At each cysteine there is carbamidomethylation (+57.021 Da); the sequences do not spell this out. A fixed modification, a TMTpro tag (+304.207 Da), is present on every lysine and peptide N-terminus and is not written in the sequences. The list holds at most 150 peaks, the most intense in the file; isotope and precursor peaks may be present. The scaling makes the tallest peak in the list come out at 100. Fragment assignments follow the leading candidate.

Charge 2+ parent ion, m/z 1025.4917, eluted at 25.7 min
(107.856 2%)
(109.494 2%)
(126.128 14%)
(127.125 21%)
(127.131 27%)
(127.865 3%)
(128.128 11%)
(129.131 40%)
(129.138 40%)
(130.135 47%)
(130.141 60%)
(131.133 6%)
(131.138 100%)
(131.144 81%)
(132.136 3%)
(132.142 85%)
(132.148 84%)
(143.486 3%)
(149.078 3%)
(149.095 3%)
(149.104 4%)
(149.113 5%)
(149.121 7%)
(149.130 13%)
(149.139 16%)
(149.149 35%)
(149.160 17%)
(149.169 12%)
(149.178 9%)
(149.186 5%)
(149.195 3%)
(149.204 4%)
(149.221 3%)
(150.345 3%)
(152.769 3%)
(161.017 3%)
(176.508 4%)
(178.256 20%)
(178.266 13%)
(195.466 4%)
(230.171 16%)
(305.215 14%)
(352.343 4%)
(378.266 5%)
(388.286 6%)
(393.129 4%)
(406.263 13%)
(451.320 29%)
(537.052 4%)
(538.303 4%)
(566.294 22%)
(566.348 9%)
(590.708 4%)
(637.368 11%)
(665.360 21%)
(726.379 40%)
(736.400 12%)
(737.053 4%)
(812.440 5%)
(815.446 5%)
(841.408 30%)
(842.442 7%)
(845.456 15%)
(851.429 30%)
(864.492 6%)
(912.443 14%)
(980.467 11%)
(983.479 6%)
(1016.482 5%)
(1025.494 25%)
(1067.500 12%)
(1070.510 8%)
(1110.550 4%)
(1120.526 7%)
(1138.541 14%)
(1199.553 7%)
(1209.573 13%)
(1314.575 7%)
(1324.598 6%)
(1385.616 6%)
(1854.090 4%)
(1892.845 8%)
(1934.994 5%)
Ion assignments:
  126.128 reporter ion
  127.125 reporter ion
  127.131 reporter ion
  128.128 reporter ion
  129.131 reporter ion
  129.138 reporter ion
  130.135 reporter ion
  130.141 reporter ion
  131.133 reporter ion
  131.138 reporter ion
  131.144 reporter ion
  132.136 reporter ion
  132.142 reporter ion
  132.148 reporter ion
  305.215 whole tag
  378.266 a1
  406.263 b1
  451.320 y1
  538.303 a2
  566.294 b2
  566.348 y2
  637.368 a3
  665.360 b3
  726.379 y3
  736.400 b4
  841.408 y4
  851.429 b5
  912.443 y5
  980.467 b6
  983.479 y6
  1016.482 prec-H2O^2
  1025.494 prec^2
  1067.500 b7
  1070.510 y7
  1110.550 a8
  1120.526 b8-H2O
  1138.541 b8
  1199.553 y8
  1209.573 b9
  1314.575 y9
  1324.598 b10
  1385.616 y10
Peptide matches: {"TCVADESAAN(+0.98)CDK": "99%"}
Elemental formula: C70[13C]14H138N18[15N]4O32S2 | Monoisotopic mass: 2048.9640 Da | Precursor mass error: +2.4 ppm | Share of listed intensity explained: 77% | Bond coverage: 12 of 12 | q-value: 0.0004 | Protein: Albumin (Alb, P07724) | Organism: Mus musculus | Precursor neutral mass: 2048.969 Da

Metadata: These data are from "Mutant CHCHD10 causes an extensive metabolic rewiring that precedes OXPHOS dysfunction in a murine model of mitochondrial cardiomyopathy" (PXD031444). The analysed material came from Mus musculus. Experimental condition: material: heart. Proteins were subjected to digestion with trypsin. Spectra from Orbitrap Fusion Lumos, fragmentation method HCD.